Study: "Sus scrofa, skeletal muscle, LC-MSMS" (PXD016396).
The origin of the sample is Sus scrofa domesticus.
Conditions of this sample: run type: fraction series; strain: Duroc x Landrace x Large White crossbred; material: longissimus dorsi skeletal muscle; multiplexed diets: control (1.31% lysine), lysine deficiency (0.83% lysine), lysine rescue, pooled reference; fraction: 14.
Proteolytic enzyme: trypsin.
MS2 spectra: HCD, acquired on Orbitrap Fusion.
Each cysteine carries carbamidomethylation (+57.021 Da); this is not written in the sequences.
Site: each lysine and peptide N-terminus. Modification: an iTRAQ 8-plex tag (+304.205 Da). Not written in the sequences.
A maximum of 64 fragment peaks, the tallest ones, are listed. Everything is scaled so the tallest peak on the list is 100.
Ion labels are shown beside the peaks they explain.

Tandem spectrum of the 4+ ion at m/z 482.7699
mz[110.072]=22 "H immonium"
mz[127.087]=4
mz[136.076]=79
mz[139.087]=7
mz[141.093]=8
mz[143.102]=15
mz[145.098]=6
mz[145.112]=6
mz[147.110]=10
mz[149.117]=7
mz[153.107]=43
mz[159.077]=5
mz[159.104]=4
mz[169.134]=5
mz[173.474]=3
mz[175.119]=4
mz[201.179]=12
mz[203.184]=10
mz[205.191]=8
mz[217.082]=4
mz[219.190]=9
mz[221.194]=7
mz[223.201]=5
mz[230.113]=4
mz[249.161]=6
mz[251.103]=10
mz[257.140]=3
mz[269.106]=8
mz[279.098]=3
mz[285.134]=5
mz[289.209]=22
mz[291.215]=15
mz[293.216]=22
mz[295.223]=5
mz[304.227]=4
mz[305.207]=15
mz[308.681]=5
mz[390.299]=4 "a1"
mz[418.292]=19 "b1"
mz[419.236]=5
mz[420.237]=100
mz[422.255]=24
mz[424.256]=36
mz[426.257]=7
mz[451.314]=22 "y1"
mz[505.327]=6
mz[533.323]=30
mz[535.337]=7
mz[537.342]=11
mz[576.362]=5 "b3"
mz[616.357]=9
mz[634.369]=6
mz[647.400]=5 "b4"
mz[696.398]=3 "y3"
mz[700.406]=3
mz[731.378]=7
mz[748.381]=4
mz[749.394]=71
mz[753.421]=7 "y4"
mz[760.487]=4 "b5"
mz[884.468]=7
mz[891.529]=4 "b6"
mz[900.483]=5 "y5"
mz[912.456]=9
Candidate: LTGAIMHFGNMK
Estimated probability: 0.90
PTMs: only the fixed ones; Molecular formula: C72[13C]14H142N22[15N]2O21S2; Error: -6.6 ppm; Residues the ladder does not order: T2-G3, N10-M11